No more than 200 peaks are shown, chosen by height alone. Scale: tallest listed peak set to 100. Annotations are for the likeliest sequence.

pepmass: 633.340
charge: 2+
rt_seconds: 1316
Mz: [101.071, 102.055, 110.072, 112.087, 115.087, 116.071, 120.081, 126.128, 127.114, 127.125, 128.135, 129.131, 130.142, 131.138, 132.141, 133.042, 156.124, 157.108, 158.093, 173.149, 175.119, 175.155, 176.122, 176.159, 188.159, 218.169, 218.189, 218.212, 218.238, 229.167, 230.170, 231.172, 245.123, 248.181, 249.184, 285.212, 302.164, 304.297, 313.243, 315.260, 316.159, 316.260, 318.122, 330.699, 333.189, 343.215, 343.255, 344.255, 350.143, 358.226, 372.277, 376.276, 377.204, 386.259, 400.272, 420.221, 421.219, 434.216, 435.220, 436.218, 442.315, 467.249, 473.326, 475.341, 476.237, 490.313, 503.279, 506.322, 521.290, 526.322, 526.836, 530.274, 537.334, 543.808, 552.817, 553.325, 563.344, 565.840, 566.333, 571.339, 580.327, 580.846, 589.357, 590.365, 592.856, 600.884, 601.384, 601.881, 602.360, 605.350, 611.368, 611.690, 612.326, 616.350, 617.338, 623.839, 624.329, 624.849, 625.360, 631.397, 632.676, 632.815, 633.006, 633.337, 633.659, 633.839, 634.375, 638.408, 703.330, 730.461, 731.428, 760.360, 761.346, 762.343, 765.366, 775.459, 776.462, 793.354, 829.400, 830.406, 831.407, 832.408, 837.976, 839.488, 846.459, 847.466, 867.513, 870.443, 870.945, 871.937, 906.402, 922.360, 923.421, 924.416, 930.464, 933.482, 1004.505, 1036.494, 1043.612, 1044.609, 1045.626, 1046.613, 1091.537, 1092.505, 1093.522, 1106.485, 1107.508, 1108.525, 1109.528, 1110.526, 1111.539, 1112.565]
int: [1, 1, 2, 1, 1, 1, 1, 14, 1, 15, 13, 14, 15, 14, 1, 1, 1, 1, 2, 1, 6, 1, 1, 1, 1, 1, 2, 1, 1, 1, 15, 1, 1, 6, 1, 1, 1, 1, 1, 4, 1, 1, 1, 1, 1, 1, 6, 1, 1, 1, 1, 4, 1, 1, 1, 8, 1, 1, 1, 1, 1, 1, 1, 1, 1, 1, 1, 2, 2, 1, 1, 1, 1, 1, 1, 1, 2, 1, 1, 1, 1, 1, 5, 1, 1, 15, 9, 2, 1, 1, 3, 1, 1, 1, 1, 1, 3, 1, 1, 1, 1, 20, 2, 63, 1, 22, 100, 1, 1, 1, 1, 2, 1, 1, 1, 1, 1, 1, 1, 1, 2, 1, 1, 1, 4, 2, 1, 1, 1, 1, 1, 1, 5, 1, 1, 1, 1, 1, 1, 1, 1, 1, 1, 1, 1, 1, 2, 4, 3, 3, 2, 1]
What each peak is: y1 175.119; y3 333.189; y4 420.221; y7 703.330; y8 760.360; y9 923.421; b1 343.255; b2 506.322; b3 563.344; b5 731.428; b6 846.459; b7 933.482; b8 1004.505; b9 1091.537; y1-H2O 157.108; y1-NH3 158.093; y2-NH3 245.123; y3-NH3 316.159; y9-NH3 906.402; a1 315.260; prec-H2O^2+ 624.329; prec^2+ 633.337; Imm-R-NH3 112.087; intact tag 230.170; tag reporter 126.128; tag reporter 127.125; tag reporter 128.135; tag reporter 129.131; tag reporter 130.142; tag reporter 131.138; tag reporter isotope 132.141; y1 isotope 176.122; intact tag isotope 231.172; a1 isotope 316.260; prec^2+ isotope 633.839; b6 isotope 847.466
Best match: (tmt)-IYGPADSASR (99%)
Elemental formula: C52[13C]4H89N14[15N]O18
Monoisotopic mass: 1264.6615 Da
Backbone bonds with an ion: 8 of 9
From protein: Plexin domain containing 2 (Plxdc2, A0ABK0LUU7)
Position in protein: 132-141
Organism: Rattus norvegicus

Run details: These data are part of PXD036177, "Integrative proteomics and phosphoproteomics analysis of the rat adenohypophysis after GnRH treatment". Source species: Rattus norvegicus. Conditions of this sample: material: adenohypophysis; multiplexed conditions: negative control and GnRH (gonadorelin) treated. Protein digestion was performed with trypsin. Fragmentation was carried out by HCD, with Q Exactive HF as the instrument.